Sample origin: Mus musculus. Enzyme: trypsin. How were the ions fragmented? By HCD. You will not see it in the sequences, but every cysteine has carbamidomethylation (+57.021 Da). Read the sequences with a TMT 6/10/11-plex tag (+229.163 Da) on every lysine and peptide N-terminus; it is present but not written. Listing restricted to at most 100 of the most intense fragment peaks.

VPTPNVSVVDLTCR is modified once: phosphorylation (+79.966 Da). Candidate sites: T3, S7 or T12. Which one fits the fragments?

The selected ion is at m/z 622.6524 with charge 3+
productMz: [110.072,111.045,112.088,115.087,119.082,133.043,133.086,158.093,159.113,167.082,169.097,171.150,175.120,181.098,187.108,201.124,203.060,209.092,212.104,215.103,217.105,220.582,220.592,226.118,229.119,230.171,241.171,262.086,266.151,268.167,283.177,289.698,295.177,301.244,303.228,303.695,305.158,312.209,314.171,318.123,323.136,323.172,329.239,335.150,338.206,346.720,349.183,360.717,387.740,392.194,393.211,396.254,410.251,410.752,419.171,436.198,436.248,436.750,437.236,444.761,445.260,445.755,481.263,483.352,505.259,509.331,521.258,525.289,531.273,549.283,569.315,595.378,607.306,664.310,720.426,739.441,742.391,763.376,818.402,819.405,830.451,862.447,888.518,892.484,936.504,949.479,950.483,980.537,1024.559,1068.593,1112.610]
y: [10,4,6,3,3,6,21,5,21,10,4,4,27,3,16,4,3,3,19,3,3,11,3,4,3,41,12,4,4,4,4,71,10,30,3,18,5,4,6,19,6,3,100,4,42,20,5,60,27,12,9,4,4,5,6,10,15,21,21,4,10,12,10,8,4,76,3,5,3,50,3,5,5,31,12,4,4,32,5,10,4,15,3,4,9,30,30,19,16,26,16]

The assignment to T3 agrees with b3 at 607.306, b5 at 818.402 and y8 at 949.479, while the assignment to S7 does not. On the basis of y4 at 549.283, y5 at 664.310 and y6 at 763.376, the site that fits is T3, not T12. The site is T3, that is, VPT(+79.97)PNVSVVDLTCR.

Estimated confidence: 0.99
Peak annotations: y1 175.120, y2 335.150, y3 436.198, y4 549.283, y5 664.310, y6 763.376, y7 862.447, y8 949.479, b1 329.239, b3 607.306, b5 818.402, y1-NH3 158.093, y2-NH3 318.123, y3-NH3 419.171, y4-H2O 531.273, b3-H3PO4 509.331, b5-H3PO4 720.426, a1 301.244, internal VVD 314.171, imm. R-NH3 112.088, imm. C(cam) 133.043, tag ion 230.171, y8 isotope 950.483